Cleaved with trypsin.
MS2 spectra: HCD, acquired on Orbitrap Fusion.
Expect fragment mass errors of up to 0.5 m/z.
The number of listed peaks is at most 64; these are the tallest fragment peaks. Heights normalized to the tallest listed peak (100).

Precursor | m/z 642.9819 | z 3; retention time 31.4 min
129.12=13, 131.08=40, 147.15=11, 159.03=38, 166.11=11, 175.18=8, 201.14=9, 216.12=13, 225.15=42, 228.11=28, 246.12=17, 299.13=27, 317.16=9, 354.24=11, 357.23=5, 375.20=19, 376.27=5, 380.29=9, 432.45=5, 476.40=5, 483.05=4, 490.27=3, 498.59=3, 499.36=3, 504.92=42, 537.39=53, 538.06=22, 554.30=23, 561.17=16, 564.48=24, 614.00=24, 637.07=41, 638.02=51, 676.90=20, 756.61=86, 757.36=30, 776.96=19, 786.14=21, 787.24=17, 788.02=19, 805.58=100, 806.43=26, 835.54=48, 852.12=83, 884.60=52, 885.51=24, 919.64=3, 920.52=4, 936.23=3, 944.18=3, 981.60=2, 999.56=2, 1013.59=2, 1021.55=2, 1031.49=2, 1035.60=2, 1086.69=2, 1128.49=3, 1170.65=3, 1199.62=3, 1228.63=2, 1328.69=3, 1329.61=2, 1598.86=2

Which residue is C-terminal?
Lysine, written K.

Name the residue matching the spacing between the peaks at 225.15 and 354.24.
It works out to 129.09, which fits glutamate (E) (residue mass 129.04).

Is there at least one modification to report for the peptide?
The answer is no.

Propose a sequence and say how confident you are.
SHESQLGNRIDDVTPMK - 99%

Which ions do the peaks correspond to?
129.12 = y1-H2O; 147.15 = y1; 225.15 = b2; 354.24 = b3; 357.23 = y3-H2O; 375.20 = y3; 376.27 = y3 iso1; 476.40 = y4; 538.06 = y9^2; 637.07 = prec-H2O^3; 676.90 = b12^2; 776.96 = b14^2; 805.58 = y7; 806.43 = y7 iso1; 852.12 = y15^2; 920.52 = y16^2; 1170.65 = y10-H2O